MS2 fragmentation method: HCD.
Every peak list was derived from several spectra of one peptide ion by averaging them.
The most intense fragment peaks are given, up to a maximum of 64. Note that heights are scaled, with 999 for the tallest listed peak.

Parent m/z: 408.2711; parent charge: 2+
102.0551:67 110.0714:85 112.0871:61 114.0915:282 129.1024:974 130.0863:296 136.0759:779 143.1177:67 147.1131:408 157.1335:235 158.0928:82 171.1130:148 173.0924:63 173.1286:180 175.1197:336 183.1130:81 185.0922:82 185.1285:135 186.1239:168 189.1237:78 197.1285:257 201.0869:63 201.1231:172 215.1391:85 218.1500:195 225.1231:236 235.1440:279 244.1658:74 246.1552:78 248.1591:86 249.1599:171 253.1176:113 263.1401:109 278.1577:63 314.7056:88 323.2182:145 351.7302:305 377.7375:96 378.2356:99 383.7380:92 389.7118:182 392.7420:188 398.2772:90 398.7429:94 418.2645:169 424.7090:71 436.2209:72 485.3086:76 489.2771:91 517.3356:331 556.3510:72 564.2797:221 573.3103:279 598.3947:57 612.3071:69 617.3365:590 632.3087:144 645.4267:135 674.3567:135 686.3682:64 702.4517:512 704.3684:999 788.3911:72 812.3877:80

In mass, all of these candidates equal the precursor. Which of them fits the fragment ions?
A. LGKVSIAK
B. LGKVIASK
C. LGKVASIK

A, that is, LGKVSIAK. b and y ions with a match: 12 for A, 9 for B and 10 for C.

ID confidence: 0.99
Fragment assignments:
  129.1024 y1-H2O
  702.4517 y7
  147.1131 y1
  517.3356 y5
  351.7302 y7^2+
  130.0863 y1-NH3
  218.1500 y2
  201.1231 y2-NH3
  418.2645 y4
  171.1130 b2
  323.2182 y6^2+
  645.4267 y6
  398.2772 b4
  314.7056 y6-NH3^2+
  485.3086 b5
  143.1177 a2
  598.3947 b6